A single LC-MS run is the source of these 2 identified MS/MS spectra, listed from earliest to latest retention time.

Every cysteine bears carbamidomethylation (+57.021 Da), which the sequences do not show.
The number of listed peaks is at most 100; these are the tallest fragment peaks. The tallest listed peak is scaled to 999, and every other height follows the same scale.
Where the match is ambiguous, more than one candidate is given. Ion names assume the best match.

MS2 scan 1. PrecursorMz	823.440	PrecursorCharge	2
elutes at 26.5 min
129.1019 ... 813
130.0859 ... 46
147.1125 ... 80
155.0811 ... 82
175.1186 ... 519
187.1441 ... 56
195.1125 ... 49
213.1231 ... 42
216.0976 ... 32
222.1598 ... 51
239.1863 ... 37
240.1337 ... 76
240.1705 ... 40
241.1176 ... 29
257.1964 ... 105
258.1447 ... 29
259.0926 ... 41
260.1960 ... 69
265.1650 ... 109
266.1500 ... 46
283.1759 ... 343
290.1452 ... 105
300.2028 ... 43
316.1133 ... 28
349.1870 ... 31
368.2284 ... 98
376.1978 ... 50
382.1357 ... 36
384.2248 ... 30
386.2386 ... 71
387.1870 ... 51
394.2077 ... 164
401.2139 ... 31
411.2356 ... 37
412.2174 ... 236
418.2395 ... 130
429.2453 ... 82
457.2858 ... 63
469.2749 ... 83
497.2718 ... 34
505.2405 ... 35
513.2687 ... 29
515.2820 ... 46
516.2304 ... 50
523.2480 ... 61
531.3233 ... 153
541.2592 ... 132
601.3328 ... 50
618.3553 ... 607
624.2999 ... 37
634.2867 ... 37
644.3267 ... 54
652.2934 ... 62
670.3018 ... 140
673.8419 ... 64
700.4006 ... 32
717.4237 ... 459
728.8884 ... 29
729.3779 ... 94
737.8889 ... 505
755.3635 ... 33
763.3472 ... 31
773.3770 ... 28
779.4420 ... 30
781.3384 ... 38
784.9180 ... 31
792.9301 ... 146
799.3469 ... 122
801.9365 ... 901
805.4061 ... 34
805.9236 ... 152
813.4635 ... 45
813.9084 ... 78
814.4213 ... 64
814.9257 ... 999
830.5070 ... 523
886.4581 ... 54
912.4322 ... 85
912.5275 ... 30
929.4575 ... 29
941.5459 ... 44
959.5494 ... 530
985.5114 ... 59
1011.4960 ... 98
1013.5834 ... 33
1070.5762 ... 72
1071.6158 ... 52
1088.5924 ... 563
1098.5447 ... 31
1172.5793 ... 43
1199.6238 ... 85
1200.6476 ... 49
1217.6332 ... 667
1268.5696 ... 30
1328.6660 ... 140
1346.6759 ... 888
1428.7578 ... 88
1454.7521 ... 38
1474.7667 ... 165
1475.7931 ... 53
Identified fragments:
814.9257 → prec-NH3 2+
1346.6759 → y11
1217.6332 → y10
618.3553 → y5
1088.5924 → y9
959.5494 → y8
830.5070 → y7
175.1186 → y1
737.8889 → y12 2+
717.4237 → y6
283.1759 → b2-NH3
412.2174 → b3-NH3
1474.7667 → y12
531.3233 → y4
1328.6660 → y11-H2O
670.3018 → b5-NH3
541.2592 → b4-NH3
418.2395 → y3
799.3469 → b6-NH3
290.1452 → y2
1011.4960 → b8-NH3
729.3779 → y12-NH3 2+
1199.6238 → y10-H2O
912.4322 → b7-NH3
429.2453 → b3
240.1337 → int KE-H2O
1070.5762 → y9-H2O
673.8419 → y11 2+
387.1870 → int KEE
601.3328 → y5-NH3
516.2304 → int KEEE
941.5459 → y8-H2O
300.2028 → b2
259.0926 → int EE
411.2356 → b3-H2O
700.4006 → y6-NH3
401.2139 → y3-NH3
929.4575 → b7
258.1447 → int KE
728.8884 → y12-H2O 2+
Best candidate: [Carbamyl]-KKEEEELVSLKDR
Match probability: 99%
PTMs: carbamylation on the N-terminus
Bonds covered: 12 of 12

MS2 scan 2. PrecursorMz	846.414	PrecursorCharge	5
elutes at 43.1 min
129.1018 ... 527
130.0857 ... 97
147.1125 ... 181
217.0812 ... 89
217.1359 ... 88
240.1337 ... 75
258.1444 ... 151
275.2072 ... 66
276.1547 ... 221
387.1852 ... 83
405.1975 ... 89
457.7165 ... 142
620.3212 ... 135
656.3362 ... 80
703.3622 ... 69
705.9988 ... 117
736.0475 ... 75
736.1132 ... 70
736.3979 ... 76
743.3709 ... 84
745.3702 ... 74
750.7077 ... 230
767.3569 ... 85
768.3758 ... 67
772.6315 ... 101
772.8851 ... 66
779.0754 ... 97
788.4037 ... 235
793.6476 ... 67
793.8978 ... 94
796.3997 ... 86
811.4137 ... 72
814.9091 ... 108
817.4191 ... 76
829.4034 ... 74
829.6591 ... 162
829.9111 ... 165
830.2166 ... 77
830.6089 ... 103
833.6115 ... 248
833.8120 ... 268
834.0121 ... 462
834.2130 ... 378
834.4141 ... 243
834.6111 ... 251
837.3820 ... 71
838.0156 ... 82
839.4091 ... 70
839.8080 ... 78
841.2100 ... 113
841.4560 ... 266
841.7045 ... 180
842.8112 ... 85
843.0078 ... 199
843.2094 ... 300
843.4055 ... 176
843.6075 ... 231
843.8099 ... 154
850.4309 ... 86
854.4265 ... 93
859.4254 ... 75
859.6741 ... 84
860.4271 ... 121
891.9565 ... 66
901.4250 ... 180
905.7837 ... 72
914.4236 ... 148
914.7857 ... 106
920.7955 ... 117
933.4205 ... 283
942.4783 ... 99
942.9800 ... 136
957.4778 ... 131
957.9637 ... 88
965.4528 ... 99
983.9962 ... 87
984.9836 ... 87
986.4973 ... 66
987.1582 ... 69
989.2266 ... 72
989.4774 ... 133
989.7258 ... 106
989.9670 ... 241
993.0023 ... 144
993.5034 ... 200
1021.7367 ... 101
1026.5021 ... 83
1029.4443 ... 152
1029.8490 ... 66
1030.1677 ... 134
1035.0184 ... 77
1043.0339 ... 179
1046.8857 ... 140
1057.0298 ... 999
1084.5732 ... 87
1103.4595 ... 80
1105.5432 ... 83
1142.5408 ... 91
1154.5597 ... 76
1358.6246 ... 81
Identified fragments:
1057.0298 → b18 2+
129.1018 → y1-H2O
834.0121 → prec-CH4SO 5+ 2nd isotope
834.2130 → prec-CH4SO 5+ 3rd isotope
843.2094 → prec-NH3 5+ isotope
933.4205 → y15 2+
833.8120 → prec-CH4SO 5+ isotope
833.6115 → prec-CH4SO 5+
989.9670 → y16 2+
788.4037 → b20 3+
843.6075 → prec-NH3 5+ 3rd isotope
750.7077 → b19 3+
276.1547 → y2
993.5034 → b17 2+ isotope
843.0078 → prec-NH3 5+
147.1125 → y1
901.4250 → y15-CH4SO 2+
843.4055 → prec-NH3 5+ 2nd isotope
1029.4443 → y8
258.1444 → y2-H2O
914.4236 → y7
993.0023 → b17 2+
457.7165 → y7 2+
942.9800 → b16 2+ isotope
620.3212 → y5
957.4778 → b24 3+
860.4271 → b22 3+
705.9988 → y17 3+
914.7857 → b23 3+
942.4783 → b16 2+
965.4528 → y8-CH4SO
130.0857 → y1-NH3
1142.5408 → y9
405.1975 → y3
957.9637 → y16-CH4SO 2+
217.1359 → a2
983.9962 → b17-H2O 2+
850.4309 → y7-CH4SO
767.3569 → y6
842.8112 → prec-H2O 5+
743.3709 → b12 2+
387.1852 → y3-H2O
1105.5432 → b28 3+
1358.6246 → y11
1103.4595 → b9
817.4191 → b21 3+
1154.5597 → b29 3+
703.3622 → y6-CH4SO
986.4973 → b25 3+
891.9565 → b15 2+
Best candidate: IMAEREDEELLRPVTTTQHLSEYKSELDFM[Oxidation]SKEEK
Match probability: 99%
PTMs: oxidation on M30
Bonds covered: 21 of 34

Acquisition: This sample is of Homo sapiens origin. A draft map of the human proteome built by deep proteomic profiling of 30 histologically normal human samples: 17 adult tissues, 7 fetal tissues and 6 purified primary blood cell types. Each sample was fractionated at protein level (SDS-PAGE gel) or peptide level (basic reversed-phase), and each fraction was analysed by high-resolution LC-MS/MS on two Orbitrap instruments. The sample: clinical group: histologically normal; time: fetal; material: heart; extract: basic reversed-phase peptide fractionation; method: basic reversed-phase fractionation, LTQ Orbitrap Elite; fraction: 03. The digestion used trypsin. The experiment used HCD for fragmentation.